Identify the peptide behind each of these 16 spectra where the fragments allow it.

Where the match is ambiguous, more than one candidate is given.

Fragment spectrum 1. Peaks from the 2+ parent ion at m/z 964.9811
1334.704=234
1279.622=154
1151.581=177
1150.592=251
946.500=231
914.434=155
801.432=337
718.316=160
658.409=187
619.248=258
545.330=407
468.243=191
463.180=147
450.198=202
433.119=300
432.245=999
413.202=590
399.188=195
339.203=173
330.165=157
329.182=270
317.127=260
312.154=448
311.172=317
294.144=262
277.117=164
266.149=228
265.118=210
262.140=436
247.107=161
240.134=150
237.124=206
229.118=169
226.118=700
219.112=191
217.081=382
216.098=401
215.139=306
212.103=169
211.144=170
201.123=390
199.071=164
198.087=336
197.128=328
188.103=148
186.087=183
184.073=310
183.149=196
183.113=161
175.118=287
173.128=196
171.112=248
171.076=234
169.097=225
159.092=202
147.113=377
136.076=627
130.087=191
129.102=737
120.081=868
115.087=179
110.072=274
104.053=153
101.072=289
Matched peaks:
| m/z | ion |
|---|---|
| 147.113 | y1 |
| 262.140 | y2 |
| 432.245 | y4 |
| 545.330 | y5 |
| 658.409 | y6 |
| 946.500 | y8 |
| 1150.592 | y10 |
| 216.098 | b2 |
| 329.182 | b3 |
| 129.102 | y1-H2O |
| 130.087 | y1-NH3 |
| 198.087 | b2-H2O |
| 199.071 | b2-NH3 |
| 311.172 | b3-H2O |
| 312.154 | b3-NH3 |
| 399.188 | b4-NH3 |
| 101.072 | a1 |
| 188.103 | a2 |
| 120.081 | Imm-F |
Leading candidate: QSLSSFEGFC(+57.02)QLIGLDK
Confidence: 0.90
Modifications: carbamidomethylation on C10
Cleavages seen: 9 of 16
Observed mass: 1927.948 Da
Residues whose order the peaks leave open: Q1-S2, S4-E7, G8-F9, C10-Q11, G14-L15

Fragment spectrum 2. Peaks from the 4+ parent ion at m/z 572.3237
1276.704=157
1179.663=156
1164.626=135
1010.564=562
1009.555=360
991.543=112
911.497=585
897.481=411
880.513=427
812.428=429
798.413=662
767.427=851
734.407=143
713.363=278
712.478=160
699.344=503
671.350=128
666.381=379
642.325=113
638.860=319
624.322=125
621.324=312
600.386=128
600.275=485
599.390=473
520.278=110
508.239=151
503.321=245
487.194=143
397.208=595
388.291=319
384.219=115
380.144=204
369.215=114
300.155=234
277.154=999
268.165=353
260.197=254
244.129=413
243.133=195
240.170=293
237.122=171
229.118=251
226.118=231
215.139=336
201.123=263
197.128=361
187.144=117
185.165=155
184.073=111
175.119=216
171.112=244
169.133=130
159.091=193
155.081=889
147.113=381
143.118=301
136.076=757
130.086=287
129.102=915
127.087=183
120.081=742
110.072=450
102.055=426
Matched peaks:
| m/z | ion |
|---|---|
| 147.113 | y1 |
| 260.197 | y2 |
| 388.291 | y3 |
| 503.321 | y4 |
| 666.381 | y5 |
| 767.427 | y6 |
| 384.219 | y6^2 |
| 880.513 | y7 |
| 1009.555 | y8 |
| 1179.663 | y10 |
| 1276.704 | y11 |
| 638.860 | y11^2 |
| 171.112 | b2 |
| 600.275 | b5 |
| 713.363 | b6 |
| 812.428 | b7 |
| 911.497 | b8 |
| 1010.564 | b9 |
| 1164.626 | b11 |
| 129.102 | y1-H2O |
| 130.086 | y1-NH3 |
| 991.543 | y8-H2O |
| 143.118 | a2 |
| 127.087 | int PG-CO |
| 155.081 | int PG |
| 169.133 | int VP-CO |
| 187.144 | int IT-CO |
| 197.128 | int VP |
| 215.139 | int IT |
| 243.133 | int IE |
| 244.129 | int DK |
| 268.165 | int PGI |
| 300.155 | int GIE |
| 380.144 | int TYD |
| 397.208 | int PGIE |
| 487.194 | int GYEH |
| 508.239 | int TYDK |
| 520.278 | int YDKI |
| 102.055 | Imm-E |
| 110.072 | Imm-H |
| 136.076 | Imm-Y |
Leading candidate: IGYEHLVVVPGIEITYDKIK
Confidence: 0.99
Modifications: none
Cleavages seen: 16 of 19
Observed mass: 2285.266 Da
Residues whose order the peaks leave open: I1-G2, Y3-H5

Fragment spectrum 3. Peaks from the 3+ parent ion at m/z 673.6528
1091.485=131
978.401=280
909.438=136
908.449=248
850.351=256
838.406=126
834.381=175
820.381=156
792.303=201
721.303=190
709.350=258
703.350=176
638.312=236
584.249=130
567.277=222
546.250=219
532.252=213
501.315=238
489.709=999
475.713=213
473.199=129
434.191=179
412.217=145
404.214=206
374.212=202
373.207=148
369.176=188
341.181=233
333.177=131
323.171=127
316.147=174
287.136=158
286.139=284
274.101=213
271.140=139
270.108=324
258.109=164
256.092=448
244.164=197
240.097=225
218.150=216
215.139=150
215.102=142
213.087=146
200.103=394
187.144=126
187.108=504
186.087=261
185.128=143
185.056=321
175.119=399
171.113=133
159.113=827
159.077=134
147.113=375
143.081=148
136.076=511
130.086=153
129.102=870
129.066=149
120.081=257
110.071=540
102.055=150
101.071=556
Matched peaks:
| m/z | ion |
|---|---|
| 147.113 | y1 |
| 218.150 | y2 |
| 333.177 | y3 |
| 404.214 | y4 |
| 567.277 | y5 |
| 638.312 | y6 |
| 709.350 | y7 |
| 908.449 | y9 |
| 274.101 | b3 |
| 473.199 | b6 |
| 129.102 | y1-H2O |
| 130.086 | y1-NH3 |
| 316.147 | y3-NH3 |
| 820.381 | y8-NH3 |
| 185.056 | b2-H2O |
| 256.092 | b3-H2O |
| 200.103 | int AAG |
| 258.109 | int ADA |
| 270.108 | int PDG |
| 271.140 | int AAQ |
| 287.136 | int SAAG |
| 369.176 | int PDGV |
| 101.071 | Imm-Q |
| 136.076 | Imm-Y |
Leading candidate: DSAAGAPDGVAAQAQAAYADAK
Confidence: 0.90
Modifications: none
Cleavages seen: 10 of 21
Observed mass: 2017.937 Da
Residues whose order the peaks leave open: D1-A3, A4-A6, P7-Q13, A14-Q15

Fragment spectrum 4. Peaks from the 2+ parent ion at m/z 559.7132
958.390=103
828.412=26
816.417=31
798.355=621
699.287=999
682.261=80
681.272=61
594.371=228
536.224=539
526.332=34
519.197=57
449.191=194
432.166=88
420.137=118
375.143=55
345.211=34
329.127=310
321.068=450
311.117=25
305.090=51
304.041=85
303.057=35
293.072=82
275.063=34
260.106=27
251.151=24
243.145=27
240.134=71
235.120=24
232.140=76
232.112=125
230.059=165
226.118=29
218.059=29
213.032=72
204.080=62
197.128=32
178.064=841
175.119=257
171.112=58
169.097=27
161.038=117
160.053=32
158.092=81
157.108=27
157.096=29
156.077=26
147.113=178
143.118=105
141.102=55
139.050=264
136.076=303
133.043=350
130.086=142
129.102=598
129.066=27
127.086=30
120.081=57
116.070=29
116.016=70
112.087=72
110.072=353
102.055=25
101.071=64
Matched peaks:
| m/z | ion |
|---|---|
| 175.119 | y1 |
| 232.140 | y2 |
| 449.191 | y4 |
| 536.224 | y5 |
| 699.287 | y6 |
| 798.355 | y7 |
| 958.390 | y8 |
| 321.068 | b2 |
| 420.137 | b3 |
| 157.108 | y1-H2O |
| 158.092 | y1-NH3 |
| 375.143 | y3-NH3 |
| 432.166 | y4-NH3 |
| 519.197 | y5-NH3 |
| 681.272 | y6-H2O |
| 682.261 | y6-NH3 |
| 303.057 | b2-H2O |
| 133.043 | a1 |
| 293.072 | a2 |
| 218.059 | int GC(+57.02) |
| 232.112 | int C(+57.02)V-CO |
| 260.106 | int C(+57.02)V |
| 305.090 | int SGC(+57.02) |
| 112.087 | Imm-R-NH3 |
| 136.076 | Imm-Y |
Leading candidate: C(+57.02)C(+57.02)VYSGC(+57.02)GR
Confidence: 0.99
Modifications: carbamidomethylation on C1, carbamidomethylation on C2 and carbamidomethylation on C7
Cleavages seen: 7 of 8
Observed mass: 1117.412 Da
Residues whose order the peaks leave open: G6-C7

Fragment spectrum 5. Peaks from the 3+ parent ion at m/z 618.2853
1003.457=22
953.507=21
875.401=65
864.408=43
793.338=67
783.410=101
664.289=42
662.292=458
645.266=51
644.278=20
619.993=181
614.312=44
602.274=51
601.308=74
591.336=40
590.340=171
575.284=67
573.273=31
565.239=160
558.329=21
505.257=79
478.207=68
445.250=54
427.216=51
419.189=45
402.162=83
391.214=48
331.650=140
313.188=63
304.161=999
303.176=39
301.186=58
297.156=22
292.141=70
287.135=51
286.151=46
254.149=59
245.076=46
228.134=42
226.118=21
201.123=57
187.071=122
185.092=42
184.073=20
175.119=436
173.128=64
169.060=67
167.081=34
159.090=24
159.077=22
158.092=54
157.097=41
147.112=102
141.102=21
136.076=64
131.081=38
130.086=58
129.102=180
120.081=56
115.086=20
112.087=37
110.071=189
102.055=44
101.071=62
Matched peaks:
| m/z | ion |
|---|---|
| 175.119 | y1 |
| 478.207 | y4 |
| 565.239 | y5 |
| 662.292 | y6 |
| 331.650 | y6^2 |
| 875.401 | y9 |
| 1003.457 | y10 |
| 187.071 | b2 |
| 158.092 | y1-NH3 |
| 644.278 | y6-H2O |
| 645.266 | y6-NH3 |
| 169.060 | b2-H2O |
| 573.273 | b6-H2O |
| 102.055 | a1 |
| 159.077 | a2 |
| 254.149 | int GVP |
| 292.141 | int PGH |
| 101.071 | Imm-Q |
| 110.071 | Imm-H |
| 112.087 | Imm-R-NH3 |
Leading candidate: EGIPGHMQQGGVPSGMDR
Confidence: 0.90
Modifications: none
Cleavages seen: 7 of 17
Observed mass: 1851.834 Da
Residues whose order the peaks leave open: E1-G2, I3-Q8, G10-V12, G15-D17

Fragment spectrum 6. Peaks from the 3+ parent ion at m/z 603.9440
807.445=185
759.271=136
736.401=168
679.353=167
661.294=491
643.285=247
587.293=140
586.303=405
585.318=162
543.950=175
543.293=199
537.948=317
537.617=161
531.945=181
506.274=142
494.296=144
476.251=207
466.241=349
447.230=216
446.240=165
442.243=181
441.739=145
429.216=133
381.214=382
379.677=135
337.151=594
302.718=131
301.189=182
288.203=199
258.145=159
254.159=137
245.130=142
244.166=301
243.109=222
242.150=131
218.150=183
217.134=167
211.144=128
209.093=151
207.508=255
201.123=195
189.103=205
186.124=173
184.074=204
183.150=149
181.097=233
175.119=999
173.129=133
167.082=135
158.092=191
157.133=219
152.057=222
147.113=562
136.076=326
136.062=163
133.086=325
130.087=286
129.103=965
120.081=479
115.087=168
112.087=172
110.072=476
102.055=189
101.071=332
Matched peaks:
| m/z | ion |
|---|---|
| 147.113 | y1 |
| 218.150 | y2 |
| 381.214 | y3 |
| 494.296 | y4 |
| 736.401 | y6 |
| 759.271 | b7 |
| 129.103 | y1-H2O |
| 130.087 | y1-NH3 |
| 201.123 | y2-NH3 |
| 661.294 | b7-H3PO4 |
| 379.677 | b8-H3PO4^2 |
| 476.251 | int QIYA |
| 101.071 | Imm-Q |
| 120.081 | Imm-F |
| 136.076 | Imm-Y |
Leading candidate: SFGKGDS(+79.97)PFANQIYAK
Confidence: 0.70
Other contenders: S(+79.97)FGKGDSPFANQIYAK 0.30
The site of the modification is ambiguous.
Observed mass: 1808.810 Da

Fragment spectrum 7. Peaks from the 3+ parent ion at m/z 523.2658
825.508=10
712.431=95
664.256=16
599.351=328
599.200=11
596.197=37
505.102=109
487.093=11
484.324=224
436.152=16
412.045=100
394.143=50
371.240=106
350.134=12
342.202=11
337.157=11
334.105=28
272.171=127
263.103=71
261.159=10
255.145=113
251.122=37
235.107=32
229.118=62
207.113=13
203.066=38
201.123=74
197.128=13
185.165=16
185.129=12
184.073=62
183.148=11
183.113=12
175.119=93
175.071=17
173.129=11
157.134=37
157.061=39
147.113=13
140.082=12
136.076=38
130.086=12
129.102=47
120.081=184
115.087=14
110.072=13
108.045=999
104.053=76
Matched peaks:
| m/z | ion |
|---|---|
| 175.119 | y1 |
| 272.171 | y2 |
| 371.240 | y3 |
| 484.324 | y4 |
| 599.351 | y5 |
| 712.431 | y6 |
| 825.508 | y7 |
| 203.066 | b2 |
| 334.105 | b3 |
| 596.197 | b5 |
| 255.145 | y2-NH3 |
| 175.071 | a2 |
| 197.128 | int VP |
| 201.123 | int ID-CO |
| 229.118 | int ID |
| 235.107 | int FD-CO |
| 261.159 | int FL |
| 263.103 | int FD |
| 342.202 | int LID |
| 394.143 | int DMF |
| 104.053 | Imm-M |
| 120.081 | Imm-F |
Leading candidate: SDMFDFLIDIVPR
Confidence: 0.99
Modifications: none
Cleavages seen: 10 of 12
Observed mass: 1566.776 Da
Residues whose order the peaks leave open: S1-D2, F4-D5

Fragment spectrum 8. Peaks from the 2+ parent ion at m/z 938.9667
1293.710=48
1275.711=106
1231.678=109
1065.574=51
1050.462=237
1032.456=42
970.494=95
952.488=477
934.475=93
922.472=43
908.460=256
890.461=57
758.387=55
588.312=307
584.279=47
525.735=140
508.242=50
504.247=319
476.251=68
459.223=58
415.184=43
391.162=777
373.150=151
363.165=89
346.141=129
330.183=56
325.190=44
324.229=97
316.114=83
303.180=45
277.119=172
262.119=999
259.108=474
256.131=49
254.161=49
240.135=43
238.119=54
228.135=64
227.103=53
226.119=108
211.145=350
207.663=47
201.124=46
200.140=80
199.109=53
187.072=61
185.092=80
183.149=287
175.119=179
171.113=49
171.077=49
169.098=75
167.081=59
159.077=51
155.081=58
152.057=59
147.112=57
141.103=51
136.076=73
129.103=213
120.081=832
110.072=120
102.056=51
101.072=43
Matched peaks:
| m/z | ion |
|---|---|
| 175.119 | y1 |
| 303.180 | y2 |
| 588.312 | y5 |
| 1050.462 | y9 |
| 525.735 | y9^2 |
| 277.119 | b2 |
| 391.162 | b3 |
| 504.247 | b4 |
| 758.387 | y7-H3PO4 |
| 952.488 | y9-H3PO4 |
| 1032.456 | y9-H2O |
| 1065.574 | y10-H3PO4 |
| 1275.711 | y12-H3PO4 |
| 259.108 | b2-H2O |
| 373.150 | b3-H2O |
| 102.056 | a1 |
| 363.165 | a3 |
| 476.251 | a4 |
| 171.113 | int PT-CO |
| 183.149 | int LP-CO |
| 199.109 | int PT |
| 200.140 | int NL-CO |
| 211.145 | int LP |
| 228.135 | int NL |
| 262.119 | int FN |
| 324.229 | int LPI |
| 325.190 | int NLP |
| 101.072 | Imm-Q |
| 120.081 | Imm-F |
Leading candidate: (+42.01)-SFNLPILPPTS(+79.97)PTSQR
Confidence: 0.80
Other contenders: (+42.01)-SFNLPILPPT(+79.97)SPTSQR 0.15
The site of the modification is ambiguous.
Observed mass: 1875.919 Da

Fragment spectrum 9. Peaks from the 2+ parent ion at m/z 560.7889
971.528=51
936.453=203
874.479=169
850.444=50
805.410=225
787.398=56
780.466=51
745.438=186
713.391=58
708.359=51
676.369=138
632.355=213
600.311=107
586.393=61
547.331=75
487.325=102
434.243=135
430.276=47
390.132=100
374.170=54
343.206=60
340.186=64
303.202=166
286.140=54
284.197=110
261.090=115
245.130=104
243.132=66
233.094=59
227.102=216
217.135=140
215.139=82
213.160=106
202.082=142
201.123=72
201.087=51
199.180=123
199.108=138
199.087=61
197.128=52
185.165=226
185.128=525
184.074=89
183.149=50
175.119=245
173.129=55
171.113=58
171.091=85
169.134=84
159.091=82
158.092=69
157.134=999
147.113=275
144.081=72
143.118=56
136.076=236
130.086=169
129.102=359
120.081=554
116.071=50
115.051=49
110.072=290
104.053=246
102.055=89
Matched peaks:
| m/z | ion |
|---|---|
| 147.113 | y1 |
| 303.202 | y3 |
| 434.243 | y4 |
| 547.331 | y5 |
| 676.369 | y6 |
| 805.410 | y7 |
| 936.453 | y8 |
| 185.128 | b2 |
| 129.102 | y1-H2O |
| 130.086 | y1-NH3 |
| 787.398 | y7-H2O |
| 157.134 | a2 |
| 390.132 | int MEE |
| 102.055 | Imm-E |
| 104.053 | Imm-M |
Leading candidate: ALMEELMGVK
Confidence: 0.99
Modifications: none
Cleavages seen: 7 of 9
Observed mass: 1119.563 Da
Residues whose order the peaks leave open: A1-L2, G8-V9

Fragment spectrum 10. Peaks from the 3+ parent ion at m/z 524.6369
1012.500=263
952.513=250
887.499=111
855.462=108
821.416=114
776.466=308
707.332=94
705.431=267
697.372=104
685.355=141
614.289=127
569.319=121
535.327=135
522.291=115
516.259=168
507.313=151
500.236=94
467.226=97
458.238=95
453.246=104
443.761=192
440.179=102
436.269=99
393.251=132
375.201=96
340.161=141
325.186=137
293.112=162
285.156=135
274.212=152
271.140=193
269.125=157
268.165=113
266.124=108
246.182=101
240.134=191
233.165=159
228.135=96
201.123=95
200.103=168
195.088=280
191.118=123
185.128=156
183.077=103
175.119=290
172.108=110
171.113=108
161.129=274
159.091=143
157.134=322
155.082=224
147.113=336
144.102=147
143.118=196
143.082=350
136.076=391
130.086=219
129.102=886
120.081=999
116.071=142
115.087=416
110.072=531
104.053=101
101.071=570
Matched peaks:
| m/z | ion |
|---|---|
| 147.113 | y1 |
| 246.182 | y2 |
| 393.251 | y3 |
| 522.291 | y4 |
| 685.355 | y5 |
| 855.462 | y7 |
| 952.513 | y8 |
| 185.128 | b2 |
| 129.102 | y1-H2O |
| 130.086 | y1-NH3 |
| 157.134 | a2 |
| 266.124 | int AGH |
| 268.165 | int LPG |
| 436.269 | int GHKL |
| 440.179 | int YEF |
| 110.072 | Imm-H |
| 120.081 | Imm-F |
| 136.076 | Imm-Y |
Leading candidate: LAGHKLPGLYEFVK
Confidence: 0.99
Modifications: none
Cleavages seen: 8 of 13
Observed mass: 1570.889 Da
Residues whose order the peaks leave open: L1-A2, G3-L6, G8-L9

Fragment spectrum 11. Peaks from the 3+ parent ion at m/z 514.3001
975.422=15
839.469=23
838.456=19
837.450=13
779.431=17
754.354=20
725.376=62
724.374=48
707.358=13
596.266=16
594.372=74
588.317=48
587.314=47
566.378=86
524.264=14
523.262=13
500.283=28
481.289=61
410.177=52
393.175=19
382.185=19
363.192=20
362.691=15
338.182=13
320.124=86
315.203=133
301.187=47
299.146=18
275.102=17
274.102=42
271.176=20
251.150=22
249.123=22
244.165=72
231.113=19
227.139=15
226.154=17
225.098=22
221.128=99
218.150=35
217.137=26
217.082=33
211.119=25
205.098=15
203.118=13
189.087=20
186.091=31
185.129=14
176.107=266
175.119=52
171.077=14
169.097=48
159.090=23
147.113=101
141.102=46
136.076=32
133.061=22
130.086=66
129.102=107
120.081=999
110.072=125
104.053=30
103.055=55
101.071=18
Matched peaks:
| m/z | ion |
|---|---|
| 147.113 | y1 |
| 244.165 | y2 |
| 315.203 | y3 |
| 779.431 | y7 |
| 481.289 | b5 |
| 594.372 | b6 |
| 129.102 | y1-H2O |
| 130.086 | y1-NH3 |
| 226.154 | y2-H2O |
| 227.139 | y2-NH3 |
| 211.119 | b2-NH3 |
| 566.378 | a6 |
| 136.076 | Imm-Y |
Leading candidate: ARPVGLPASYTIAPK
Confidence: 0.90
Modifications: none
Cleavages seen: 6 of 14
Observed mass: 1539.878 Da
Residues whose order the peaks leave open: A1-G5, P7-A8, S9-I12

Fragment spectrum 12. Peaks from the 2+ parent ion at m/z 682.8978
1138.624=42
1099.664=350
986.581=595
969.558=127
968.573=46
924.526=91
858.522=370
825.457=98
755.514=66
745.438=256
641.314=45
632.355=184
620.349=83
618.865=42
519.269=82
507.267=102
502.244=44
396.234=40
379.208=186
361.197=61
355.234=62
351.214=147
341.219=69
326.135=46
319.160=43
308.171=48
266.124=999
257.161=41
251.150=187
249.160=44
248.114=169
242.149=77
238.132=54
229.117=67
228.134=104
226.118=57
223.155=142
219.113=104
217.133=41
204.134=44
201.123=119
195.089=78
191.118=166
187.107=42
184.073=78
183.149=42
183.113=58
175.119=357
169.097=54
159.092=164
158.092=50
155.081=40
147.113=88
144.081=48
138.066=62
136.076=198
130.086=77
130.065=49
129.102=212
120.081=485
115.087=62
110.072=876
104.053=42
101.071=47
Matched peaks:
| m/z | ion |
|---|---|
| 175.119 | y1 |
| 519.269 | y4 |
| 632.355 | y5 |
| 745.438 | y6 |
| 858.522 | y7 |
| 986.581 | y8 |
| 1099.664 | y9 |
| 618.865 | y10^2 |
| 266.124 | b3 |
| 379.208 | b4 |
| 507.267 | b5 |
| 620.349 | b6 |
| 158.092 | y1-NH3 |
| 257.161 | y2-NH3 |
| 502.244 | y4-NH3 |
| 969.558 | y8-NH3 |
| 248.114 | b3-H2O |
| 361.197 | b4-H2O |
| 101.071 | a2 |
| 238.132 | a3 |
| 351.214 | a4 |
| 195.089 | int GH |
| 223.155 | int HL-CO |
| 228.134 | int LN |
| 242.149 | int LQ |
| 251.150 | int HL |
| 308.171 | int GHL |
| 341.219 | int ILN |
| 355.234 | int LQL |
| 104.053 | Imm-M |
| 110.072 | Imm-H |
Leading candidate: AGHLQLILNMVR
Confidence: 0.99
Modifications: none
Cleavages seen: 8 of 11
Observed mass: 1363.781 Da
Residues whose order the peaks leave open: A1-G2, N9-V11

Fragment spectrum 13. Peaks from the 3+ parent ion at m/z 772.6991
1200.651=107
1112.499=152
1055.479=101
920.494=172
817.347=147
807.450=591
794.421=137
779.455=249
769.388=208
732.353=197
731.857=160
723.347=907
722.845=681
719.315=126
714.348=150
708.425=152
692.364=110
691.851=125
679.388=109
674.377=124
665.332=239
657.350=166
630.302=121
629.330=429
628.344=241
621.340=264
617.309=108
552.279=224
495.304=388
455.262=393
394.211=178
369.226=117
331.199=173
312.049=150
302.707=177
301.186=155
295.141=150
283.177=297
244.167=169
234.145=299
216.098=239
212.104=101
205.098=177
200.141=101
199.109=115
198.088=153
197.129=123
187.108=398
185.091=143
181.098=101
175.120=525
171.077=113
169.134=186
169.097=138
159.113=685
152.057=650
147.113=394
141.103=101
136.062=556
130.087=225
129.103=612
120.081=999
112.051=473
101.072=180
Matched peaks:
| m/z | ion |
|---|---|
| 147.113 | y1 |
| 301.186 | y3 |
| 455.262 | y5 |
| 719.315 | y7 |
| 495.304 | b5 |
| 679.388 | b7 |
| 807.450 | b8 |
| 129.103 | y1-H2O |
| 130.087 | y1-NH3 |
| 187.108 | y2-NH3 |
| 283.177 | y3-H2O |
| 621.340 | y7-H3PO4 |
| 920.494 | y10-H3PO4 |
| 1200.651 | b12-H3PO4 |
| 779.455 | a8 |
| 212.104 | int GPG |
| 101.072 | Imm-Q |
Leading candidate: GRLPAPSQPVS(+79.97)QPTTPS(+79.97)PGPGK
Confidence: 0.80
Observed mass: 2315.075 Da

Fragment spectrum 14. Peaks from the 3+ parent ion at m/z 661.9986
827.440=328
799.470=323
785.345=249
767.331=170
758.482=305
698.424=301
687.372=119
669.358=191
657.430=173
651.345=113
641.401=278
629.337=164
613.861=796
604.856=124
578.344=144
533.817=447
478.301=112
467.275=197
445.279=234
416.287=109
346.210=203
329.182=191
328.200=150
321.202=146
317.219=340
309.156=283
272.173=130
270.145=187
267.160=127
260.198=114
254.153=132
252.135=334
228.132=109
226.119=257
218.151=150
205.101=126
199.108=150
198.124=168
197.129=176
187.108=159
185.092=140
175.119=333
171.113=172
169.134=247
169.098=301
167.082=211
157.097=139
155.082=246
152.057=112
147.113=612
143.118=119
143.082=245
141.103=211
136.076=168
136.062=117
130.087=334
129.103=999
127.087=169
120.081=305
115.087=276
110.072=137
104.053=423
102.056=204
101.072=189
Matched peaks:
| m/z | ion |
|---|---|
| 147.113 | y1 |
| 218.151 | y2 |
| 346.210 | y3 |
| 445.279 | y4 |
| 641.401 | y6 |
| 321.202 | y6^2 |
| 698.424 | y7 |
| 799.470 | y8 |
| 785.345 | b7 |
| 129.103 | y1-H2O |
| 130.087 | y1-NH3 |
| 328.200 | y3-H2O |
| 329.182 | y3-NH3 |
| 687.372 | b7-H3PO4 |
| 767.331 | b7-H2O |
| 629.337 | parent-H3PO4^3 |
| 252.135 | int PAT-H2O |
| 254.153 | int GPV |
| 270.145 | int PAT |
| 101.072 | Imm-Q |
| 104.053 | Imm-M |
Leading candidate: KTSTS(+79.97)SLPATMTGPVVQAK
Confidence: 0.30
Other contenders: KTS(+79.97)TSSLPATMTGPVVQAK 0.25; KTST(+79.97)SSLPATMTGPVVQAK 0.15; KTSTSS(+79.97)LPATMTGPVVQAK 0.10
The site of the modification is ambiguous.
Observed mass: 1982.974 Da

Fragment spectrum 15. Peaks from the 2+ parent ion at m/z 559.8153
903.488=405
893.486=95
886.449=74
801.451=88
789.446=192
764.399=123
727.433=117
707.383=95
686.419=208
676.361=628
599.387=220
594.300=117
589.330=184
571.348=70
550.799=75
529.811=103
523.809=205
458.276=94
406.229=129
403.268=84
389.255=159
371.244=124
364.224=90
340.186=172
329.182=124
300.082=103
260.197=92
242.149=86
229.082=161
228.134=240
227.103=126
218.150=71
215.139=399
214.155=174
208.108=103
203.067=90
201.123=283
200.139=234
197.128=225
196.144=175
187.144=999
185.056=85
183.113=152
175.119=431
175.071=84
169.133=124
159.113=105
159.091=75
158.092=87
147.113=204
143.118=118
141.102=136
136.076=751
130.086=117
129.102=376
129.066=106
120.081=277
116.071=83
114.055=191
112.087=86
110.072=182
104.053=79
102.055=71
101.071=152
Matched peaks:
| m/z | ion |
|---|---|
| 147.113 | y1 |
| 218.150 | y2 |
| 406.229 | y4 |
| 764.399 | y7 |
| 242.149 | b2 |
| 129.102 | y1-H2O |
| 130.086 | y1-NH3 |
| 200.139 | y2-H2O |
| 201.123 | y2-NH3 |
| 101.071 | a1 |
| 214.155 | a2 |
| 104.053 | Imm-M |
Leading candidate: QIINMISTAK
Confidence: 0.90
Modifications: none
Cleavages seen: 5 of 9
Observed mass: 1117.616 Da
Residues whose order the peaks leave open: Q1-I2, N4-I6, S7-T8

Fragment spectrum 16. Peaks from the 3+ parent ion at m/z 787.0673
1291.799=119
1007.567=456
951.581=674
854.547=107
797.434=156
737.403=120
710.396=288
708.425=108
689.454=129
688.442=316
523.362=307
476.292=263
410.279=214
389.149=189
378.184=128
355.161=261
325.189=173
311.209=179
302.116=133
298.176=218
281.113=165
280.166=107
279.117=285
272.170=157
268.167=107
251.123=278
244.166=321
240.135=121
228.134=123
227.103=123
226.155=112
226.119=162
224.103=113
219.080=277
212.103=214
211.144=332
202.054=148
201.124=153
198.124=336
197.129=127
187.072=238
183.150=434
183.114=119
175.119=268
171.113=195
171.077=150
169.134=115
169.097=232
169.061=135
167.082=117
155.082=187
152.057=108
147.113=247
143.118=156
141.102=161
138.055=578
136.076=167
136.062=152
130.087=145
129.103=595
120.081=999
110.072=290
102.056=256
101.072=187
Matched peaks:
| m/z | ion |
|---|---|
| 147.113 | y1 |
| 244.166 | y2 |
| 951.581 | y8 |
| 476.292 | y8^2 |
| 1291.799 | y12 |
| 219.080 | b2 |
| 129.103 | y1-H2O |
| 130.087 | y1-NH3 |
| 226.155 | y2-H2O |
| 155.082 | b2-CH4SO |
| 302.116 | b3-H2O |
| 389.149 | b4-H3PO4 |
| 228.134 | int GGL |
| 355.161 | int PEQ |
| 708.425 | int PPRPLF |
| 101.072 | Imm-Q |
| 102.056 | Imm-E |
| 120.081 | Imm-F |
Leading candidate: AM(+15.99)TS(+79.97)PEQVQGGLLPPRPLFPK
Confidence: 0.65
Other contenders: AM(+15.99)T(+79.97)SPEQVQGGLLPPRPLFPK 0.25
The site of the modification is ambiguous.
Observed mass: 2358.180 Da

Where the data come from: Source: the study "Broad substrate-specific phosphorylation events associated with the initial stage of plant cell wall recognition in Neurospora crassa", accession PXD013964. This one is from Neurospora crassa. Protease for the digest: trypsin. Measurements were performed with Q Exactive as the instrument.